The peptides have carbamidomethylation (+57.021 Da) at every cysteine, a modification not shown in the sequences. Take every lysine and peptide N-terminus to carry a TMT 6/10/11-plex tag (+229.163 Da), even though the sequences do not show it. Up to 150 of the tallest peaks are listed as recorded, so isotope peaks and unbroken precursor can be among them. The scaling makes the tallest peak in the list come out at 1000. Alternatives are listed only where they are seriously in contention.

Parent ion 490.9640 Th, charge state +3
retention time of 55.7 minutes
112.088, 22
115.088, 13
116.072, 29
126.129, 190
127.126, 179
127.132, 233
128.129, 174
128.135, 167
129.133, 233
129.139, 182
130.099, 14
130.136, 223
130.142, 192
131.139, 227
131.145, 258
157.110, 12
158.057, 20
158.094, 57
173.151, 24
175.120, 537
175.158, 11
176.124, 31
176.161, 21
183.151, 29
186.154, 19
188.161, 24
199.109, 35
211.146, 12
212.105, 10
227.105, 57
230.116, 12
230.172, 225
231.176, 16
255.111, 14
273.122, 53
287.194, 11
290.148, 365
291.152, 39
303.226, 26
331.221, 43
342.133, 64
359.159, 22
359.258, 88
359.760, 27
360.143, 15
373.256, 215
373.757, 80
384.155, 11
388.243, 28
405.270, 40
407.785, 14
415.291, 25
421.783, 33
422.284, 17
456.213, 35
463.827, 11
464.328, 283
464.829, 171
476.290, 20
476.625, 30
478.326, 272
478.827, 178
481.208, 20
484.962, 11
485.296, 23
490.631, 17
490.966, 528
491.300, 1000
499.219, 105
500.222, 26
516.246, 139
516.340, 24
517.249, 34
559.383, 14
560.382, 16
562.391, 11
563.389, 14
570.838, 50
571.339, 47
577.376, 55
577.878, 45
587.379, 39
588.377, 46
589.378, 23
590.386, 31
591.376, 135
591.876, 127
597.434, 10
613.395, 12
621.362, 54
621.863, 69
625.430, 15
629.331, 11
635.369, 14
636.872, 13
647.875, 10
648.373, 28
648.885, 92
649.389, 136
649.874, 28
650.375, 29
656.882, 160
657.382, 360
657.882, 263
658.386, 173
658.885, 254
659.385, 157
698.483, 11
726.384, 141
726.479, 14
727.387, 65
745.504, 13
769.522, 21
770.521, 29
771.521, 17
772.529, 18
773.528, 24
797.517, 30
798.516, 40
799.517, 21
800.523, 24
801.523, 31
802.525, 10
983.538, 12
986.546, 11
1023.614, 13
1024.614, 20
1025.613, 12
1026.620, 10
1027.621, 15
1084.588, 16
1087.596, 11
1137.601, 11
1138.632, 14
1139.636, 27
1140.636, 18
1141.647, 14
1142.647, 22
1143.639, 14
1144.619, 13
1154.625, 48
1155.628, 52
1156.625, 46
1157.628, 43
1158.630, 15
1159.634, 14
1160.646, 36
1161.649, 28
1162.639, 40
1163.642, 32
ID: TGKPIPEDR, 99%
Precursor mass error: +6.4 ppm
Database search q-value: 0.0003
From protein: Phenylalanine--tRNA ligase beta subunit (pheT, B8G0L9)
Protein positions: 751-759
Residues the ladder does not order: P6-E7
Ion assignments: y1 (175.12), y2 (290.15), y4 (516.25), y5 (629.33), y6 (726.38), y8++ (570.84), b1 (331.22), b2 (388.24), b3 (745.50), b3++ (373.26), b4++ (421.78), b5++ (478.33), b7++ (591.38), b8++ (648.89), y1-H2O (157.11), y1-NH3 (158.09), y2-NH3 (273.12), y4-NH3 (499.22), a1 (303.23), precursor-H2O+++ (484.96), precursor+++ (490.97), internal PI-CO (183.15), internal PE-CO (199.11), internal PI (211.15), internal PE (227.11), internal PED (342.13), internal GK (415.29), internal GKPI (625.43), imm R-NH3 (112.09), intact tag (230.17), reporter (126.13), reporter (127.13), reporter (127.13), reporter (128.13), reporter (128.14), reporter (129.13), reporter (129.14), reporter (130.14), reporter (130.14), reporter (131.14), reporter (131.15), y1 isotope (176.12), intact tag isotope (231.18), y2 isotope (291.15), b3++ isotope (373.76), b4++ isotope (422.28), b5++ isotope (478.83), y4-NH3 isotope (500.22), y4 isotope (517.25), y8++ isotope (571.34), b7++ isotope (591.88), b8++ isotope (649.39), y6 isotope (727.39)

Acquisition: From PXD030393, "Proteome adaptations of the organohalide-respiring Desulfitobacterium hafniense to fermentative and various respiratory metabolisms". The material is from Desulfitobacterium hafniense DCB-2. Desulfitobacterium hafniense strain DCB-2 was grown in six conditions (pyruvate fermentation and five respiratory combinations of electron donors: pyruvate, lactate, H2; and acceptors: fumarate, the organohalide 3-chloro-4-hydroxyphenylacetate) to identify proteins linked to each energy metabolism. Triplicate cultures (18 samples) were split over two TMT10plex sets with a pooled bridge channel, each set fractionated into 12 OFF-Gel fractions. Experimental condition: strain: DCB-2; material: cells; extract: OFF-Gel peptide fraction; fraction: 07. Digested with trypsin. Instrument used: Orbitrap Fusion Lumos. Fragmentation used: HCD.